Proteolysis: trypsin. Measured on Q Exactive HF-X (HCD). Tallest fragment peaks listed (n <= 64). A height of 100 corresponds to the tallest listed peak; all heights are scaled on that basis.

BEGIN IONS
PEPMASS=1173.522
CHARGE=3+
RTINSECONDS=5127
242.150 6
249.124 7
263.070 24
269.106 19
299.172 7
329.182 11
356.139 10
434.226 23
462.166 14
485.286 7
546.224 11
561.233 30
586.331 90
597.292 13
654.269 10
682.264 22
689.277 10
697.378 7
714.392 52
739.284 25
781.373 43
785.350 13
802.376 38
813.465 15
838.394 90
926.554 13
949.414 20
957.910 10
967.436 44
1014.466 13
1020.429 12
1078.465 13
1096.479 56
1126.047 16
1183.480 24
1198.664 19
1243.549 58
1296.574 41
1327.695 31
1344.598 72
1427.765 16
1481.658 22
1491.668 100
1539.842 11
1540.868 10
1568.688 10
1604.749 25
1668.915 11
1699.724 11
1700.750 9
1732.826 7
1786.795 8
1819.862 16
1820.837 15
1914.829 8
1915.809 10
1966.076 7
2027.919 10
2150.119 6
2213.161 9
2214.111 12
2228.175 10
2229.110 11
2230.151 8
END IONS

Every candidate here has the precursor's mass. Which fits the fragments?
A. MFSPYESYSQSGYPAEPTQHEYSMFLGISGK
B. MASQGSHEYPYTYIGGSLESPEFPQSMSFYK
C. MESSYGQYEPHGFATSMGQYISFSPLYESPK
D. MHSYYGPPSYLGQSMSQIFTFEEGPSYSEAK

Selected: D, MHSYYGPPSYLGQSMSQIFTFEEGPSYSEAK. b and y ion matches: 0 for A, 0 for B, 0 for C and 26 for D.

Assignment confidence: 99%
Annotated peaks: {"242.150": "internal-QI", "249.124": "internal-FT", "269.106": "b2", "299.172": "internal-LGQ", "329.182": "y3-H2O", "356.139": "b3", "434.226": "y4", "597.292": "y5", "654.269": "a5", "682.264": "b5", "739.284": "b6", "781.373": "y7", "838.394": "y8", "949.414": "y9-H2O", "957.910": "b17++", "967.436": "y9", "1014.466": "b18++", "1020.429": "b9", "1078.465": "y10-H2O", "1096.479": "y10", "1183.480": "b10", "1243.549": "y11", "1296.574": "b11", "1344.598": "y12", "1481.658": "b13", "1491.668": "y13", "1568.688": "b14", "1604.749": "y14", "1699.724": "b15", "1732.826": "y15", "1819.862": "y16", "1914.829": "b17", "2027.919": "b18"}